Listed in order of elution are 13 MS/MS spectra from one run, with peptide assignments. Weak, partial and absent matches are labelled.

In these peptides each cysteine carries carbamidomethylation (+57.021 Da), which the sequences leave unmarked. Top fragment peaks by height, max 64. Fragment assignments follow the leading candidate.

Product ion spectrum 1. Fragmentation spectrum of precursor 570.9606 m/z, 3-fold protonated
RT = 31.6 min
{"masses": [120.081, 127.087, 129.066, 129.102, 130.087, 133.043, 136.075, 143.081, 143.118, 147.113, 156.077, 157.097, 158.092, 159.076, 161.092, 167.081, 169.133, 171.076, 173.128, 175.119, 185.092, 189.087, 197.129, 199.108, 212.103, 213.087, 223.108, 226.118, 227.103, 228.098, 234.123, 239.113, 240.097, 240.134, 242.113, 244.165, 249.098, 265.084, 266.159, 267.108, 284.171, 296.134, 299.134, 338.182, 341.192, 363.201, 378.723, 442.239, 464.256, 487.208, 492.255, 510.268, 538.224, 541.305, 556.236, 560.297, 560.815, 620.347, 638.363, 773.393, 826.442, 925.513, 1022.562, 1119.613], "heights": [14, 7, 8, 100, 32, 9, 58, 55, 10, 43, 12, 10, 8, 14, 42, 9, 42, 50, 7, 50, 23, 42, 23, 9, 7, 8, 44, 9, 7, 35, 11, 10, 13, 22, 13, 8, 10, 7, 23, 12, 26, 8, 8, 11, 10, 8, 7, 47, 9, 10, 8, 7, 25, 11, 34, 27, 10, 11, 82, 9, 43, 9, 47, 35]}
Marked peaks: {"y1 +K": 147.113, "y2 +H": 284.171, "y3 +G": 341.192, "y4 +T": 442.239, "y5 +V": 541.305, "y6 +P": 638.363, "y8 +ST": 826.442, "y9 +V": 925.513, "y10 +P": 1022.562, "y11 +P": 1119.613, "b2 +ST": 189.087, "y1-H2O": 129.102, "y1-NH3": 130.087, "y2-H2O": 266.159, "y6-H2O": 620.347, "b2-H2O": 171.076, "b3-H2O": 228.098, "a2": 161.092, "int. SP-CO": 157.097, "int. TG": 159.076, "int. SP-H2O": 167.081, "int. PV-CO": 169.133, "int. SP": 185.092, "int. PV": 197.129, "int. TP": 199.108, "int. TGH": 296.134, "int. PVTGH": 492.255}
Candidate peptides:
1. STGSTASPPVSTPVTGHK [99%]

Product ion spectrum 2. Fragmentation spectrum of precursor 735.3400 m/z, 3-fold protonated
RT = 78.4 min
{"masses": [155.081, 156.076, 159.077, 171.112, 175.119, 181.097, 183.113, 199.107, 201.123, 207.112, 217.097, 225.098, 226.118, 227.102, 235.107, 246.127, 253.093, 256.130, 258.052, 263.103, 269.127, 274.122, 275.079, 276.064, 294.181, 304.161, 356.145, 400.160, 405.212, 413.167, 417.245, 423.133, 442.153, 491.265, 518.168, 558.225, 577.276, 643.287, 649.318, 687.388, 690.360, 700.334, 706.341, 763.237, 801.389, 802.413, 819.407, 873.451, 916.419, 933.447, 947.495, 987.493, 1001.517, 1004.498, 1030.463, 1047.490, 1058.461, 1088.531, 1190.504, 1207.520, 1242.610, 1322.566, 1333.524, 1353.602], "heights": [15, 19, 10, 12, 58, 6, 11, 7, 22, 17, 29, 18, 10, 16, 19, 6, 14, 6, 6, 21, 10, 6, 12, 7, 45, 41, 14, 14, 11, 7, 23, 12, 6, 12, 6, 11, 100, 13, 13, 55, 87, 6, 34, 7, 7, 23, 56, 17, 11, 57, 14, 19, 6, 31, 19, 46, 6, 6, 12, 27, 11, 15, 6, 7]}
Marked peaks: {"y1 +R": 175.119, "y2 +E": 304.161, "y3 +I": 417.245, "y4 +C": 577.276, "y5 +I": 690.360, "y6 +E": 819.407, "y7 +N": 933.447, "y8 +N": 1047.490, "y9 +C": 1207.520, "y6-H2O": 801.389, "y7-NH3": 916.419, "y8-NH3": 1030.463, "y9-NH3": 1190.504, "a2": 201.123, "int. SF-CO": 207.112, "int. SF-H2O": 217.097, "int. SF": 235.107, "int. IC-CO": 246.127, "int. FD": 263.103, "int. IC": 274.122, "int. CN": 275.079, "int. DC": 276.064, "int. FDC": 423.133, "int. CNNE": 518.168}
Candidate peptides:
1. (+42.01)-VSFVLFFDCNNEICIER [99%]
Probably co-isolated: EVGPTNADPVCLAK (2+, m/z 735.87): y4 491.265, y6 687.388, y7 802.413, y8 873.451, y9 987.493, y12 1242.610

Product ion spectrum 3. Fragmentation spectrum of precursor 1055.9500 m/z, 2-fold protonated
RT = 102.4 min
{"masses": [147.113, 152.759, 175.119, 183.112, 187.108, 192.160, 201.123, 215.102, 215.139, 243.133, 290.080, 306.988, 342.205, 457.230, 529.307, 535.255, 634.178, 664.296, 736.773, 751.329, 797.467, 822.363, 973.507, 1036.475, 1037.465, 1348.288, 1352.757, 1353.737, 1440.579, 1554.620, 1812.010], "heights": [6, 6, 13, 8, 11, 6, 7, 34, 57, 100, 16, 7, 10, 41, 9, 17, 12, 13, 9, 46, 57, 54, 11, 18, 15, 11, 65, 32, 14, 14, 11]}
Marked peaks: {"y1 +K": 147.113, "y4 +CEV": 535.255, "y5 +E": 664.296, "y6 +S": 751.329, "y7 +A": 822.363, "y9 +DV": 1036.475, "y13": 1554.620, "b2 +LE": 243.133, "b3 +V": 342.205, "b4 +D": 457.230, "a2": 215.139, "int. VD-CO": 187.108, "int. VD": 215.102, "int. EC": 290.080}
Candidate peptides:
1. LEVDVDDCQDVASECEVK picked at isotope +1 [90%]

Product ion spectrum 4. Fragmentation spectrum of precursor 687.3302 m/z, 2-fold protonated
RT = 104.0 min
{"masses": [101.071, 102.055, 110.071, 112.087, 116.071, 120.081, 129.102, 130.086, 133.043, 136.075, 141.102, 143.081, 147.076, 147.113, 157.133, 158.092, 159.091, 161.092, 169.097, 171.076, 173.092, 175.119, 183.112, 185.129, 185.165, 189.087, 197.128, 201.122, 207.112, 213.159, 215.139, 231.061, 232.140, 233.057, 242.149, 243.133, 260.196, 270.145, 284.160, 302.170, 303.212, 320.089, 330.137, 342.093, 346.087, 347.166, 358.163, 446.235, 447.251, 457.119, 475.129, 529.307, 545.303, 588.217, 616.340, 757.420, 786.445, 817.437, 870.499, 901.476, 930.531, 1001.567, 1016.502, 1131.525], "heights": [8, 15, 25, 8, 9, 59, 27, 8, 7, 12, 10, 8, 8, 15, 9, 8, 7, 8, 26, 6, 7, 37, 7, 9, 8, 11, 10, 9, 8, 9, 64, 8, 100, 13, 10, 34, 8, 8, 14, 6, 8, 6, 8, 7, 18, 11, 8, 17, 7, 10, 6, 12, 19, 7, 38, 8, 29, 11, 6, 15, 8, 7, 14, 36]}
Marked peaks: {"y1 +R": 175.119, "y2 +G": 232.140, "y3 +D": 347.166, "y4 +V": 446.235, "y5 +V": 545.303, "y6 +A": 616.340, "y8 +VA": 786.445, "y9 +D": 901.476, "y10 +D": 1016.502, "y11 +D": 1131.525, "b2 +LE": 243.133, "b3 +D": 358.163, "b5 +DD": 588.217, "y1-NH3": 158.092, "y3-NH3": 330.137, "a2": 215.139, "int. AA": 143.081, "int. DD": 231.061, "int. VAA": 242.149, "int. DDD": 346.087, "int. EDDD": 475.129, "imm(E)": 102.055, "imm(R-NH3)": 112.087}
Candidate peptides:
1. LEDDDVAAVVDGR [99%]

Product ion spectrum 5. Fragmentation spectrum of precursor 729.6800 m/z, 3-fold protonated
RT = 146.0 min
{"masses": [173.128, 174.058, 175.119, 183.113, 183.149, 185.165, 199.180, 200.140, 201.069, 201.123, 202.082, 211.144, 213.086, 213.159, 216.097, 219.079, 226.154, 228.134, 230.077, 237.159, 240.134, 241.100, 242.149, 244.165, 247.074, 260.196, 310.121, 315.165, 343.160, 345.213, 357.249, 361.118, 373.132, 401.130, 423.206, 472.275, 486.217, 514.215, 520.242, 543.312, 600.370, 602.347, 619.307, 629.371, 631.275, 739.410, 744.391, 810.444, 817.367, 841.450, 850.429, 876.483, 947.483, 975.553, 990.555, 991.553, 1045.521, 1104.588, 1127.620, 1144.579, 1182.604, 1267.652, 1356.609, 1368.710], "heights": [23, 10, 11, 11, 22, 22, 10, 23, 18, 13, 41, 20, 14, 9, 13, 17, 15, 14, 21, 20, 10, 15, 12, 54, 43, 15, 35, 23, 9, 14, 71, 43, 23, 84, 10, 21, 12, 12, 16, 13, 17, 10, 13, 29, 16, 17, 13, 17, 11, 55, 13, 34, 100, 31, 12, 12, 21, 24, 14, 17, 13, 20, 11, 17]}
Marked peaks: {"y2 +IK": 260.196, "y3 +P": 357.249, "y4 +D": 472.275, "y5 +K": 600.370, "y7 +FE": 876.483, "y8 +V": 975.553, "y9 +E": 1104.588, "y10 +Y": 1267.652, "y11 +T": 1368.710, "b2 +MD": 247.074, "b3 +N": 361.118, "a2": 219.079, "int. DNL": 343.160, "int. FEKD": 520.242}
Candidate peptides:
1. MDNLESQTYEVFEKDPIK picked at isotope +1 [80%]
2. MDNLESQ(+0.98)TYEVFEKDPIK [5%]

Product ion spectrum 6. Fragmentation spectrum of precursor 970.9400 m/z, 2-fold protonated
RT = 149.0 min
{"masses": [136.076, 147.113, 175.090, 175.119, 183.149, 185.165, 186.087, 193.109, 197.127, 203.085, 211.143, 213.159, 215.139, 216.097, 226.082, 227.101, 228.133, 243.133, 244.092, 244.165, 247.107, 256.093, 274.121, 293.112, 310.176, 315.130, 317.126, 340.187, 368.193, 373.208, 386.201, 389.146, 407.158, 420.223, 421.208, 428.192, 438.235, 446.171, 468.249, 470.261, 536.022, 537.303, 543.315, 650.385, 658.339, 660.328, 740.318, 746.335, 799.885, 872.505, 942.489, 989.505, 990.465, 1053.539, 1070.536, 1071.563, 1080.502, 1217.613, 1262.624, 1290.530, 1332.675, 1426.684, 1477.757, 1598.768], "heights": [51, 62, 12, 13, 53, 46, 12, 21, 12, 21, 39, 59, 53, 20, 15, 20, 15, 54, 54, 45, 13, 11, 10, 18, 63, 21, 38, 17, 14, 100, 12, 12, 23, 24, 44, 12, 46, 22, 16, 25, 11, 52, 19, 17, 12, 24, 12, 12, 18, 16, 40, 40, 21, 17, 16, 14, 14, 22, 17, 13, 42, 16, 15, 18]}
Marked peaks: {"y1 +K": 147.113, "y2 +Y": 310.176, "y3 +Q": 438.235, "y4 +V": 537.303, "y5 +L": 650.385, "y7 +YE": 942.489, "y8 +Q": 1070.536, "y9 +F": 1217.613, "b2 +MA": 203.085, "b3 +N": 317.126, "b4 +E": 446.171, "y3-H2O": 420.223, "y3-NH3": 421.208, "a2": 175.090, "int. ANE": 315.130, "int. NEY-H2O": 389.146, "int. NEY": 407.158, "int. ELVQ": 470.261, "imm(Y)": 136.076}
Candidate peptides:
1. MANEYN(+0.98)FQYELVQYK [95%]

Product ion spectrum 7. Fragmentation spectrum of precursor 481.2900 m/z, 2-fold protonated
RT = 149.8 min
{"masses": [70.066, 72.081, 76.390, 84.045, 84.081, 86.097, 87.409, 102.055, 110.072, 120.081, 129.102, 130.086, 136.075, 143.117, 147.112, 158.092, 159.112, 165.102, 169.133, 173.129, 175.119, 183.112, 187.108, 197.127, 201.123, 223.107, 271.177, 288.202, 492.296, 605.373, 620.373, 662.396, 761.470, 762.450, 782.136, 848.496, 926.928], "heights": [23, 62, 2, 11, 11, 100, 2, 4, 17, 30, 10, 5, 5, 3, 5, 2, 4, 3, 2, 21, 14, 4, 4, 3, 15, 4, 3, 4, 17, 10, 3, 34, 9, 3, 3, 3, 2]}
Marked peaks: {"y1 +R": 175.119, "y2 +L": 288.202, "y4 +GF": 492.296, "y5 +L": 605.373, "y6 +G": 662.396, "y7 +V": 761.470, "y8 +S": 848.496, "b2 +LS": 201.123, "y1-NH3": 158.092, "y2-NH3": 271.177, "b2-H2O": 183.112, "a2": 173.129, "int. SV-CO": 159.112, "int. SV": 187.108, "imm(V)": 72.081, "imm(L/I)": 86.097, "imm(F)": 120.081}
Candidate peptides:
1. LSVGLGFLR [90%]

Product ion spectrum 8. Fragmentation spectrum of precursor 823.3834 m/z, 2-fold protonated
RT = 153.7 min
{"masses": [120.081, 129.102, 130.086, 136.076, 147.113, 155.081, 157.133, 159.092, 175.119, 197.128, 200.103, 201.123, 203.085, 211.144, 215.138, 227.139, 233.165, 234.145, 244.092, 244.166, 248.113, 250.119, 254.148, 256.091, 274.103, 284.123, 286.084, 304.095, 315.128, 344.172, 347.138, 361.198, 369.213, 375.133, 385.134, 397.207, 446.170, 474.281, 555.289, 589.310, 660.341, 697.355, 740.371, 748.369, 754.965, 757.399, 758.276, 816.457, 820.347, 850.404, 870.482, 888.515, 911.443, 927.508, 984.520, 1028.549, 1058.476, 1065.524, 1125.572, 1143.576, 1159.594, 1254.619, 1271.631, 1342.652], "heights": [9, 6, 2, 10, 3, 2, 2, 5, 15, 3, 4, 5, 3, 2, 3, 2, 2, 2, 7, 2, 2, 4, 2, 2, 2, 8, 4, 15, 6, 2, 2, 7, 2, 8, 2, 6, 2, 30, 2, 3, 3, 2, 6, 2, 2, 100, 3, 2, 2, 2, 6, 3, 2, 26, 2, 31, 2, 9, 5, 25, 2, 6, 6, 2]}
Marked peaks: {"y1 +R": 175.119, "y2 +W": 361.198, "y3 +I": 474.281, "y4 +D": 589.310, "y5 +A": 660.341, "y6 +P": 757.399, "y7 +I": 870.482, "y8 +G": 927.508, "y9 +T": 1028.549, "y10 +D": 1143.576, "y11 +Q": 1271.631, "b3 +GDM": 304.095, "b4 +A": 375.133, "y2-NH3": 344.172, "y6-NH3": 740.371, "y10-H2O": 1125.572, "y11-NH3": 1254.619, "b3-H2O": 286.084, "b8-H2O": 758.276, "a4": 347.138, "int. AQ": 200.103, "int. MA": 203.085, "int. IP": 211.144, "int. QD": 244.092, "int. DTG-H2O": 256.091, "int. DTG": 274.103, "int. PAD": 284.123, "int. AQD": 315.128, "int. TGIP": 369.213, "int. IPAD": 397.207, "int. DMAQ": 446.170, "imm(W)": 159.092}
Candidate peptides:
1. GDMAQDTGIPADIWR [99%]

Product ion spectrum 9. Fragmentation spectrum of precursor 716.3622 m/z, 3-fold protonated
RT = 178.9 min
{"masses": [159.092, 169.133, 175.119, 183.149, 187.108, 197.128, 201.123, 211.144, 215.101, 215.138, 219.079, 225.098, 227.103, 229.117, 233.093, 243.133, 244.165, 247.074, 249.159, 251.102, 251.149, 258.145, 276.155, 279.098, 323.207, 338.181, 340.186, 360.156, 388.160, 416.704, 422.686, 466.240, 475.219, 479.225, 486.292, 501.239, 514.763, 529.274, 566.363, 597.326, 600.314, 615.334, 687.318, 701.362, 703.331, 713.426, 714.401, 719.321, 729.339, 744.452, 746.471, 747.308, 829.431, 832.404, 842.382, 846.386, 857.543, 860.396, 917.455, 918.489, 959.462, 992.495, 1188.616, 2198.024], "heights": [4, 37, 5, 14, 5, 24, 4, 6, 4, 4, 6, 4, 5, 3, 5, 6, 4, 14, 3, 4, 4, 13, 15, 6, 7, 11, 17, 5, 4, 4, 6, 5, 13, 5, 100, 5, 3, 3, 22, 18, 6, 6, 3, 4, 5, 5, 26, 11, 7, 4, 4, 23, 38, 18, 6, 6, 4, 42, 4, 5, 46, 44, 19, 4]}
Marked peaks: {"y2 +EK": 276.155, "y4 +PL": 486.292, "y5 +E": 615.334, "y6 +V": 714.401, "y7 +D": 829.431, "y8 +Y": 992.495, "y10 +PV": 1188.616, "b2 +MD": 247.074, "b3 +L": 360.156, "b6 +YSH": 747.308, "b7 +L": 860.396, "b8 +V": 959.462, "y2-H2O": 258.145, "y5-H2O": 597.326, "b7-H2O": 842.382, "a2": 219.079, "a6": 719.321, "a7": 832.404, "int. VP-CO": 169.133, "int. PL-CO": 183.149, "int. DV-CO": 187.108, "int. VP": 197.128, "int. DL-CO": 201.123, "int. PL": 211.144, "int. DV": 215.101, "int. LE-CO": 215.138, "int. SH": 225.098, "int. EP": 227.103, "int. DL": 229.117, "int. YS-H2O": 233.093, "int. LE": 243.133, "int. YS": 251.102, "int. HL": 251.149, "int. YD": 279.098, "int. SHL": 338.181, "int. EPL": 340.186, "int. YSH": 388.160, "int. PVYD": 475.219, "int. PVYDVE": 703.331}
Candidate peptides:
1. MDLYSHLVPVYDVEPLEK [99%]

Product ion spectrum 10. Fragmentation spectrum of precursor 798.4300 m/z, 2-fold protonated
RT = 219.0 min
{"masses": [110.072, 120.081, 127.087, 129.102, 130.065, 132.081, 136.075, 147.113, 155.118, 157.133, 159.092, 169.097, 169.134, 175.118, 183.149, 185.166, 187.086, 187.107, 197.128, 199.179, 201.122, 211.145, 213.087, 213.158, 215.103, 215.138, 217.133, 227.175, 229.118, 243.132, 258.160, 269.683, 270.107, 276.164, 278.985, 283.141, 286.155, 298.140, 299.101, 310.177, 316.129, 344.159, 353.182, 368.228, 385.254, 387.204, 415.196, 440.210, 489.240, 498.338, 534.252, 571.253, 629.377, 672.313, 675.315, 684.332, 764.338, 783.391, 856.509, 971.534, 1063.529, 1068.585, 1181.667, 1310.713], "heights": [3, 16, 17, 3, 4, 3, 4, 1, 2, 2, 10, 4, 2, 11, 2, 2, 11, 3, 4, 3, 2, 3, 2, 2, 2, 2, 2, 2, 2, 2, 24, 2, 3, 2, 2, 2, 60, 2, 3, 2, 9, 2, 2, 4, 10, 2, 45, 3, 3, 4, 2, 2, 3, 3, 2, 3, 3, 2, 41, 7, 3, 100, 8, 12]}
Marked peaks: {"y1 +R": 175.118, "y3 +PL": 385.254, "y4 +L": 498.338, "y5 +M": 629.377, "y8 +GGL": 856.509, "y9 +D": 971.534, "y10 +P": 1068.585, "y11 +I": 1181.667, "y12 +E": 1310.713, "b2 +VW": 286.155, "b3 +E": 415.196, "y3-NH3": 368.228, "a2": 258.160, "a3": 387.204, "int. IP-CO": 183.149, "int. IP": 211.145, "int. PD": 213.087, "int. EI-CO": 215.138, "int. EI": 243.132, "int. PDG": 270.107, "int. WE": 316.129, "int. PDGGL": 440.210, "int. PDGGLM": 571.253, "imm(W)": 159.092}
Candidate peptides:
1. VWEIPDGGLMLPLR [99%]

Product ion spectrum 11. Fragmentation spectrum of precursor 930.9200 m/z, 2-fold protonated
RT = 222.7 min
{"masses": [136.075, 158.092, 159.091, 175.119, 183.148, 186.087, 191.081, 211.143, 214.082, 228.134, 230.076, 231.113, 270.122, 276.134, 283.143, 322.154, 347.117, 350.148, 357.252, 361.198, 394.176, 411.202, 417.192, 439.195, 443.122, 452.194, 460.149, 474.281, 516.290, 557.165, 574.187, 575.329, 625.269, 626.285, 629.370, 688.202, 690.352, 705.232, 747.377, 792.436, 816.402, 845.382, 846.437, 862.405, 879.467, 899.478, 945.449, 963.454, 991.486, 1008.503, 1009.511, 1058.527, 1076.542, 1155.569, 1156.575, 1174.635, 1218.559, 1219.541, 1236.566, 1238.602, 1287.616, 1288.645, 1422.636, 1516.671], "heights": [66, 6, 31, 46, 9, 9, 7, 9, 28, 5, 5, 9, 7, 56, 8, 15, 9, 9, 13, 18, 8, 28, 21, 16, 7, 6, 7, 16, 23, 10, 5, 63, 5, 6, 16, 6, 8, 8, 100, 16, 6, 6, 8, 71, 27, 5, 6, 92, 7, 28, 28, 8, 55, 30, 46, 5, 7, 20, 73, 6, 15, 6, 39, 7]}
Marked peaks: {"y1 +R": 175.119, "y2 +W": 361.198, "y3 +L": 474.281, "y4 +T": 575.329, "y5 +D": 690.352, "y6 +G": 747.377, "y7 +N(+0.98)": 862.405, "y8 +T": 963.454, "y9 +L": 1076.542, "y10 +C": 1236.566, "y11 +W": 1422.636, "b3 +AGF": 276.134, "b4 +Y": 439.195, "y1-NH3": 158.092, "y7-NH3": 845.382, "y8-H2O": 945.449, "y9-H2O": 1058.527, "y10-H2O": 1218.559, "y10-NH3": 1219.541, "a4": 411.202, "int. YW-CO": 322.154, "int. WC": 347.117, "int. YW": 350.148, "imm(Y)": 136.075, "imm(W)": 159.091}
Candidate peptides:
1. AGFYWCLTN(+0.98)GDTLWR [99%]

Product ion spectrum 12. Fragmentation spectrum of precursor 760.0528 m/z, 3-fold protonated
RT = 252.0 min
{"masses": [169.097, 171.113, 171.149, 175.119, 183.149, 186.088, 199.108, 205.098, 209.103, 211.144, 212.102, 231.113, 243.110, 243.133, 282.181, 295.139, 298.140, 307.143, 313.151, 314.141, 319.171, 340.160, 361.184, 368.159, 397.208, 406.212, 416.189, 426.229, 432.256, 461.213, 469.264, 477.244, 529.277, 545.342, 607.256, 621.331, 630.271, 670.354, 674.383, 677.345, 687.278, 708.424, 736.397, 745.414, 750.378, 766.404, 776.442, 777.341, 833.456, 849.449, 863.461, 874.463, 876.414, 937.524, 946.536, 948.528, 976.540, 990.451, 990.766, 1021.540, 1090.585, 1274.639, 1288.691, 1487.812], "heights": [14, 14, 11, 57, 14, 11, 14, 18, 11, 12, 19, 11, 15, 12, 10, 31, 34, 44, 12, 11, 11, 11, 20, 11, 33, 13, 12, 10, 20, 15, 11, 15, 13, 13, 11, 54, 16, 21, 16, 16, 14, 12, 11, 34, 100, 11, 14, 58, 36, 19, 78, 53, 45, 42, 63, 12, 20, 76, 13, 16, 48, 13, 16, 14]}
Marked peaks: {"y1 +R": 175.119, "y3 +AD": 361.184, "y5 +FL": 621.331, "y6 +E": 750.378, "y7 +L": 863.461, "y8 +L": 976.540, "y9 +N": 1090.585, "y11 +PT": 1288.691, "y15++": 874.463, "b6": 630.271, "b7 +F": 777.341, "b8 +V": 876.414, "b9 +N": 990.451, "b2-NH3": 169.097, "int. PT-CO": 171.113, "int. PT": 199.108, "int. NP": 212.102, "int. LE": 243.133, "int. NPT-H2O": 295.139, "int. NPT": 313.151}
Candidate peptides:
1. KGDDDVFVNPTNLLEFLADR [99%]

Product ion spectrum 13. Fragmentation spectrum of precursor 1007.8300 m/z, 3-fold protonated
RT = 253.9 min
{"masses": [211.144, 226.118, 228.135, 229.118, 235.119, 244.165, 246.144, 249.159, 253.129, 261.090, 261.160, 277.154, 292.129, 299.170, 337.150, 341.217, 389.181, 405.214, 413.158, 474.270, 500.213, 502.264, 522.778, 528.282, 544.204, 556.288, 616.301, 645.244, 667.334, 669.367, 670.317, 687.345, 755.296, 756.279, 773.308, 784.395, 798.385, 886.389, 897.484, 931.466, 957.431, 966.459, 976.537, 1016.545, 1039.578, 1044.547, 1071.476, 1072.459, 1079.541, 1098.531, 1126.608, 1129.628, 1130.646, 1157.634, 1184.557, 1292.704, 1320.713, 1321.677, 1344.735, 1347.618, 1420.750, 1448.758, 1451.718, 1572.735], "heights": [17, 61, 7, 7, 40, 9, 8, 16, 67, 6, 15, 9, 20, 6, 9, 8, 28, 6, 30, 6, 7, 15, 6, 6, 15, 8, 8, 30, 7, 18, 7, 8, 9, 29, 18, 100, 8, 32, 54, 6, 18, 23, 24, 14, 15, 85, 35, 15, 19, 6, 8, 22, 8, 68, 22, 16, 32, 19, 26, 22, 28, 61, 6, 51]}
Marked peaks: {"y2 +PH": 253.129, "y3 +C": 413.158, "y4 +M": 544.204, "y5 +T": 645.244, "y6 +Q": 773.308, "y7 +I": 886.389, "y8 +A": 957.431, "y9 +N": 1071.476, "y10 +L": 1184.557, "y11 +Y": 1347.618, "y13 +PQ": 1572.735, "b5": 556.288, "b6 +I": 669.367, "b7 +D": 784.395, "b8 +L": 897.484, "b9 +F": 1044.547, "b9++": 522.778, "b10 +L": 1157.634, "b11 +Y": 1320.713, "b12 +Q": 1448.758, "y2-H2O": 235.119, "y6-H2O": 755.296, "y6-NH3": 756.279, "a11": 1292.704, "int. QP": 226.118, "int. NI": 228.135, "int. ID": 229.118, "int. LY-CO": 249.159, "int. LF": 261.160, "int. LY": 277.154, "int. YQ": 292.129, "int. LNA": 299.170, "int. NII": 341.217, "int. YQP": 389.181, "int. LYQ": 405.214, "int. LYQP": 502.264, "int. PQYLNA": 687.345}
Candidate peptides:
1. GRDNIIDLFLYQPQYLNAIQTMCPH picked at isotope +1 [90%]

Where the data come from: Sample from Homo sapiens. Sample conditions: material: colon mucosa biopsy (sigmoid); clinical group: ulcerative colitis (non-inflamed tissue); method: nanoLC C18, Q Exactive Plus, positive DDA, label-free. The technique used to fragment the peptides was HCD.